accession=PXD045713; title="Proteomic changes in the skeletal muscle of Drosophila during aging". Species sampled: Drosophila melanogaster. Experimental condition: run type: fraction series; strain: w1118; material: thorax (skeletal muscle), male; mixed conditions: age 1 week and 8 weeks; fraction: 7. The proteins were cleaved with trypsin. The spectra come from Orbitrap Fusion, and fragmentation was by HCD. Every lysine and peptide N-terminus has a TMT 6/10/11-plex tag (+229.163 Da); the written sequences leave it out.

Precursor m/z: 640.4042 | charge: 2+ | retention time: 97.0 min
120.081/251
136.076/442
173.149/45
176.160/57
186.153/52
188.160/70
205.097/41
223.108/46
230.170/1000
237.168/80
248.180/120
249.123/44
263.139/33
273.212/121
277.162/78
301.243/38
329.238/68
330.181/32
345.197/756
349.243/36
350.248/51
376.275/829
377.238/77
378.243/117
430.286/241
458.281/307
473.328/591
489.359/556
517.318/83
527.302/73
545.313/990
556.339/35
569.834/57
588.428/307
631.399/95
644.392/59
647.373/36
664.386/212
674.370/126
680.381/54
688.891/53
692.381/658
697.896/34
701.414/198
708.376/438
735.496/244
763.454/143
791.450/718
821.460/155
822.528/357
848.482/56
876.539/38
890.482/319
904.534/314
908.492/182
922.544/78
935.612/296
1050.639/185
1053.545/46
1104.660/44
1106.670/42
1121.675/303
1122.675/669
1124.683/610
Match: DLSFVLK, 0.99
Precursor error: -1.1 ppm
Share of listed intensity explained: 59%
Bond coverage: 6 of 6
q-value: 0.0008
Precursor neutral mass: 1278.794 Da
Matched peaks: 120.08: immonium F, 230.17: tag ion, 345.20: b(1), 376.28: y(1), 430.29: a(2), 458.28: b(2), 489.36: y(2), 517.32: a(3), 527.30: b(3)-H2O, 545.31: b(3), 588.43: y(3), 631.40: precursor-H2O^2, 664.39: a(4), 674.37: b(4)-H2O, 692.38: b(4), 735.50: y(4), 763.45: a(5), 791.45: b(5), 822.53: y(5), 876.54: a(6), 904.53: b(6), 935.61: y(6)